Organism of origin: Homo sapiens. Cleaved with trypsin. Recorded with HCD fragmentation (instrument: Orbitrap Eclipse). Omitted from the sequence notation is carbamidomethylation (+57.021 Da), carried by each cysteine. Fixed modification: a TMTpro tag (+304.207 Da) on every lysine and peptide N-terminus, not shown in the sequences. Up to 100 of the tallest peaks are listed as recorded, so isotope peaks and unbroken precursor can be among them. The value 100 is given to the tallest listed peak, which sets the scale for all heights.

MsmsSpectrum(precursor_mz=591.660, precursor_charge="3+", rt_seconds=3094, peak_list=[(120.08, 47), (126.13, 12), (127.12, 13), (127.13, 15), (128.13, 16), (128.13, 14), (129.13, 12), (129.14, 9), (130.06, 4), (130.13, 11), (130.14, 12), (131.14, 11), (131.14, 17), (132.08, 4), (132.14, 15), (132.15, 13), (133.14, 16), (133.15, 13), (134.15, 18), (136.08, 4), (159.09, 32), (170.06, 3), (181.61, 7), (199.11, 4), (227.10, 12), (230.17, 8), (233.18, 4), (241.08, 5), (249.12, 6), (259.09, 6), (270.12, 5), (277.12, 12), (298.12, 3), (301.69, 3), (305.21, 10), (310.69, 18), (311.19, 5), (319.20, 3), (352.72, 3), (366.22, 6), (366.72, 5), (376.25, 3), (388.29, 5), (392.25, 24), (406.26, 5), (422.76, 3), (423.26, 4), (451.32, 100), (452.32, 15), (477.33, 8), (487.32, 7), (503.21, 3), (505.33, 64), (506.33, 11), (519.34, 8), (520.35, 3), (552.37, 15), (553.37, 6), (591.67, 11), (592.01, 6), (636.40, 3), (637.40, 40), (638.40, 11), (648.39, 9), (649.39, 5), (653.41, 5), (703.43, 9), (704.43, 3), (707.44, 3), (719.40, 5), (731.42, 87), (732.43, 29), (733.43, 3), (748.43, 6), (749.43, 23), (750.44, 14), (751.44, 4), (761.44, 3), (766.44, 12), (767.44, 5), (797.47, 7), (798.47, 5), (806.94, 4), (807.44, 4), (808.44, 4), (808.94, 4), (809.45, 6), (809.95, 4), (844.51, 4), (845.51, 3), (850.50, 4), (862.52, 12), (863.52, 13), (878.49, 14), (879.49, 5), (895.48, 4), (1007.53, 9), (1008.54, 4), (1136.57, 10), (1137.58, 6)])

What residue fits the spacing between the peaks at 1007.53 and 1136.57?
The interval measures 129.04 and matches glutamate (E), residue mass 129.04.

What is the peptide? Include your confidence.
SLPEFEEWK (confidence 99%)

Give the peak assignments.
120.08 is immonium F, 126.13 is reporter ion, 127.12 is reporter ion, 127.13 is reporter ion, 128.13 is reporter ion, 128.13 is reporter ion, 129.13 is reporter ion, 129.14 is reporter ion, 130.13 is reporter ion, 130.14 is reporter ion, 131.14 is reporter ion, 131.14 is reporter ion, 132.14 is reporter ion, 132.15 is reporter ion, 133.14 is reporter ion, 133.15 is reporter ion, 134.15 is reporter ion, 159.09 is immonium W, 199.11 is internal-PE-CO, 227.10 is internal-PE, 241.08 is internal-EE-H2O, 249.12 is internal-EF-CO, 259.09 is internal-EE, 277.12 is internal-EF, 305.21 is intact tag, 310.69 is y2-NH3^2, 311.19 is y2-NH3^2 13C, 319.20 is y2^2, 392.25 is b1, 451.32 is y1, 452.32 is y1 13C, 477.33 is a2, 487.32 is b2-H2O, 503.21 is internal-PEFE, 505.33 is b2, 506.33 is b2 13C, 637.40 is y2, 638.40 is y2 13C, 703.43 is a4, 704.43 is a4 13C, 731.42 is b4, 732.43 is b4 13C, 733.43 is b4 13C2, 748.43 is y3-H2O, 766.44 is y3, 767.44 is y3 13C, 850.50 is a5, 878.49 is b5, 879.49 is b5 13C, 895.48 is y4, 1007.53 is b6, 1008.54 is b6 13C, 1136.57 is b7, 1137.58 is b7 13C

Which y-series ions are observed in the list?
y1, y2, y3 and y4.